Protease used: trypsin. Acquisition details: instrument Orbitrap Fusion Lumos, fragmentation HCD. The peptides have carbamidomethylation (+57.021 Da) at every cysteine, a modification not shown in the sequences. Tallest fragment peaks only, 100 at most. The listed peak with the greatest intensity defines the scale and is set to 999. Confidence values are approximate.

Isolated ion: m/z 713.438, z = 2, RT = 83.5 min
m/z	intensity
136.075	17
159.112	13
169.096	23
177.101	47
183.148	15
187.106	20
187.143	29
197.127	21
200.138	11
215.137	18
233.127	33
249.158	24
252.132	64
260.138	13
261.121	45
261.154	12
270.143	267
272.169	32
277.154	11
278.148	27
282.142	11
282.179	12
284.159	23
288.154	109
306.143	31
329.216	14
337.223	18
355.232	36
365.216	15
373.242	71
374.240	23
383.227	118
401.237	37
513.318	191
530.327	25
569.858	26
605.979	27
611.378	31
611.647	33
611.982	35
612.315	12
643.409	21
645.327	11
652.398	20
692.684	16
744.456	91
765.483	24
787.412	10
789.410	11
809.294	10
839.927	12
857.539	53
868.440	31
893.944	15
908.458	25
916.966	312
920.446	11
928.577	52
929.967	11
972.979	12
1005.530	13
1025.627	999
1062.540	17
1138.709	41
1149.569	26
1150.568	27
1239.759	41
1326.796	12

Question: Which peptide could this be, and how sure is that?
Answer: VSTLPAITLK(fo)LGGK
Estimated confidence: very likely, 90%

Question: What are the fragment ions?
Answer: 1025.627 -> y10, 270.143 -> b3-H2O, 513.318 -> y10++, 383.227 -> b4-H2O, 288.154 -> b3, 744.456 -> y7, 373.242 -> a4, 857.539 -> y8, 928.577 -> y9, 1239.759 -> y12, 1138.709 -> y11, 401.237 -> b4, 611.378 -> y12-H2O++, 187.143 -> TL-CO internal, 569.858 -> y11++, 530.327 -> y5, 374.240 -> y4, 169.096 -> b2-H2O, 197.127 -> TL-H2O internal, 643.409 -> y6, 187.106 -> b2, 652.398 -> PAITLK(fo) internal, 215.137 -> TL internal, 159.112 -> a2, 282.179 -> LPA internal, 1326.796 -> y13, 261.154 -> y3

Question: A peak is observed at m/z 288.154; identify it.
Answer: It is b3 at m/z 288.154: the first 3 residues (VST), charge 1+.

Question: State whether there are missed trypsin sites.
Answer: Zero missed sites.

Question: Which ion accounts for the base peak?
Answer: The peak at m/z 1025.627 comes from y10, that is, the last 10 residues (PAITLKLGGK), charge 1+.

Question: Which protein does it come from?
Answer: Cathepsin D (CTSD, P07339), residues 332 to 345.